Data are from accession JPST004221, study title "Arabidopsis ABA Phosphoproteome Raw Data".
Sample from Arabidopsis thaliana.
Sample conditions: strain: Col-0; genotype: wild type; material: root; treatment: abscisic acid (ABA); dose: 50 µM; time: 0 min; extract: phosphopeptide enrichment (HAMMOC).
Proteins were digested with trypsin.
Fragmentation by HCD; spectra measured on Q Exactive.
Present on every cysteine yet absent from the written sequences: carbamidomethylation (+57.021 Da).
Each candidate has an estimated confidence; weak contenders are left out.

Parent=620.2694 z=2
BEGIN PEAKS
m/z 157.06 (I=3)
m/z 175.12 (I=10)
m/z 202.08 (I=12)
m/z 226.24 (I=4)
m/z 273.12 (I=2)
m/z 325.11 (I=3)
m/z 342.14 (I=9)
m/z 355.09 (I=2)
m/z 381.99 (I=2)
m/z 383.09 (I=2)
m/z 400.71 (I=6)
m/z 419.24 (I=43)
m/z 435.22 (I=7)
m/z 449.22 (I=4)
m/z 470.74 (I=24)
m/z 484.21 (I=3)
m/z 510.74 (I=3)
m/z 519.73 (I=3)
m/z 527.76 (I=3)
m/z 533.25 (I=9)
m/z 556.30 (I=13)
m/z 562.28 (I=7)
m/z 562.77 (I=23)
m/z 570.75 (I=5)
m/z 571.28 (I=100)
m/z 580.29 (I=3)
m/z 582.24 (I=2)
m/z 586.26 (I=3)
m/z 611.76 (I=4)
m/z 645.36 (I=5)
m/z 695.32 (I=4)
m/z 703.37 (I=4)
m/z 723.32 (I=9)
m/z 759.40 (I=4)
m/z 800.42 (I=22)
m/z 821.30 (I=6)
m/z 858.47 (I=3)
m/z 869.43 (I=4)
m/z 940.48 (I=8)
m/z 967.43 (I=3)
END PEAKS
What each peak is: 175.12 -> y1 +R, 419.24 -> y3 +PF, 556.30 -> y4 +H, 703.37 -> y5 +F, 800.42 -> y6 +P, 400.71 -> y6^2+, 484.21 -> y7^2+ +S[Phospho], 519.73 -> y8^2+ +A, 202.08 -> b2 +SN, 273.12 -> b3 +A, 821.30 -> b7, 869.43 -> y7-H3PO4, 435.22 -> y7-H3PO4^2+, 940.48 -> y8-H3PO4, 470.74 -> y8-H3PO4^2+, 527.76 -> y9-H3PO4^2+, 342.14 -> b4-H3PO4, 586.26 -> b6-H3PO4, 723.32 -> b7-H3PO4, 571.28 -> precursor-H3PO4^2+, 611.76 -> precursor-NH3^2+
Peptide: SNAS[Phospho]PFHPFR
Confidence: 0.99
Modifications: phosphorylation on S4; Chemical formula: C53H75N16O17P; Calculated mass: 1238.5234 Da; Intensity explained: 76%; Bonds covered: 7 of 9; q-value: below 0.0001; Order not fixed by the main ion series: S1-N2, P8-F9